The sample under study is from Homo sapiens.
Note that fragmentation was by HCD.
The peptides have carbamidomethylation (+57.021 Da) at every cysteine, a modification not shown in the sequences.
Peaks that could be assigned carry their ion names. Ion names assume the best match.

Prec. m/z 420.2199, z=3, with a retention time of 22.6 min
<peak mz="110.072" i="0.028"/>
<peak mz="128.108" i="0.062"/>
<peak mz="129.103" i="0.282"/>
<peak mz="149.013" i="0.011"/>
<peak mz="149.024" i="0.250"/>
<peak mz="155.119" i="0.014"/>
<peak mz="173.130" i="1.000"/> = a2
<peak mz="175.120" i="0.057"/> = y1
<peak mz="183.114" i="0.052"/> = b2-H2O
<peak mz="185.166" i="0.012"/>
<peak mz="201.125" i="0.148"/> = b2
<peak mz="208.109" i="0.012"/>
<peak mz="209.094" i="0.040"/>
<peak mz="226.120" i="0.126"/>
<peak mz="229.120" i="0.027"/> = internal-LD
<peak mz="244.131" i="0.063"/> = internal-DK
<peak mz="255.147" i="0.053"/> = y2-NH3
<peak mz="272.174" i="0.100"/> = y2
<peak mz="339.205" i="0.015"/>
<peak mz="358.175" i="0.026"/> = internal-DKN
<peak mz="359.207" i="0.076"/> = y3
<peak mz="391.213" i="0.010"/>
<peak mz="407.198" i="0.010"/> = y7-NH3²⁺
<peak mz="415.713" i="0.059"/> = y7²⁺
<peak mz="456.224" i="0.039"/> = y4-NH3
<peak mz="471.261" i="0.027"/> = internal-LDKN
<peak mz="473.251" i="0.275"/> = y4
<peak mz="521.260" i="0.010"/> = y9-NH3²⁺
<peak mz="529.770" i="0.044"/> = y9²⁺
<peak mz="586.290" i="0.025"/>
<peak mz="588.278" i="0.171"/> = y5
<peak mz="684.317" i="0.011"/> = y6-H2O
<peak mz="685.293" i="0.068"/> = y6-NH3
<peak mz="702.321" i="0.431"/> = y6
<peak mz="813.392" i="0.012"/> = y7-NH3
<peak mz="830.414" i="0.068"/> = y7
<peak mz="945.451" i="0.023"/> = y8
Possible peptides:
- TVLDKNDNSPR, very high, 99%
Modifications: none
Formula: C51H87N17O20
Monoisotopic mass: 1257.6313 Da
Bond coverage: 9 of 10
Protein's organism: Homo sapiens